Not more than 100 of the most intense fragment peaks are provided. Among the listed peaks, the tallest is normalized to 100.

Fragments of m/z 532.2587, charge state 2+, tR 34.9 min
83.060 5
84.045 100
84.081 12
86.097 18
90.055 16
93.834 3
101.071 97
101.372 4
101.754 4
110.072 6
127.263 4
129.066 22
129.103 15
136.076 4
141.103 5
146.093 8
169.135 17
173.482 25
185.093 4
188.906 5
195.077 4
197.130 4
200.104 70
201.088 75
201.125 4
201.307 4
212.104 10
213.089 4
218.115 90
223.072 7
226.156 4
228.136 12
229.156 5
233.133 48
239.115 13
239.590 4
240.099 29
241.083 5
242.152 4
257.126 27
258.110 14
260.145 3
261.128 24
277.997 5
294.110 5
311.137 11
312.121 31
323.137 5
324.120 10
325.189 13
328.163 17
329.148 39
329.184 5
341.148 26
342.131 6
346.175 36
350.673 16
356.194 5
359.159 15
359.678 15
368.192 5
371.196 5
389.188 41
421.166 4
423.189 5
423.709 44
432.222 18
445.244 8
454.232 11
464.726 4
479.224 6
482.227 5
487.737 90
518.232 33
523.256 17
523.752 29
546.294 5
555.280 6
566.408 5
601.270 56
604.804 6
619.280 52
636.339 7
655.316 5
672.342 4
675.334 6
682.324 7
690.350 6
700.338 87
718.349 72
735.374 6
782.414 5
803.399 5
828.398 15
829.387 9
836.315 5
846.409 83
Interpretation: M[Oxidation]IQETVQQA
How sure: 99%
Modified residues: oxidation on M1
Mass error: +1.2 ppm
Explained intensity: 71%
From protein: Zinc finger protein ZFAT (ZFAT, Q9P243)
Position in protein: 1177-1185
Taxon: Homo sapiens
Order not fixed by the main ion series: M1-I2
Peak labels: imm E-H2O at 84.045, imm L/I at 86.097, y1 at 90.055, imm Q at 101.071, b2-CH4SO at 197.130, y2-H2O at 200.104, y2-NH3 at 201.088, TV internal at 201.125, y2 at 218.115, VQ internal at 228.136, a2 at 233.133, QE-H2O internal at 240.099, IQ internal at 242.152, QQ internal at 257.126, QE internal at 258.110, b2 at 261.128, b3-CH4SO at 325.189, y3-H2O at 328.163, y3-NH3 at 329.148, TVQ internal at 329.184, QET-H2O internal at 341.148, y3 at 346.175, VQQ internal at 356.194, QET internal at 359.159, IQE internal at 371.196, b3 at 389.188, y4 at 445.244, b4-CH4SO at 454.232, b4 at 518.232, precursor-H2O++ at 523.256, precursor-NH3++ at 523.752, y5 at 546.294, b5-CH4SO at 555.280, b5-H2O at 601.270, b5 at 619.280, y6 at 675.334, a6 at 690.350, b6-H2O at 700.338, b6 at 718.349, b7-CH4SO at 782.414, y7 at 803.399, b7-H2O at 828.398, b7-NH3 at 829.387, b7 at 846.409

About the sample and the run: Organism of origin: Homo sapiens. Experimental condition: run type: fraction series; strain: SK-N-MC expressing HLA-A*02:01; material: cells; health: Ewing sarcoma; treatment: interferon gamma; dose: 100 IU/mL; time: 24 h; extract: HLA class I peptides (bb7.2 immunoprecipitation); fraction: 10. These are peptides measured without any protease digest. Fragmentation: HCD; instrument: Orbitrap Fusion.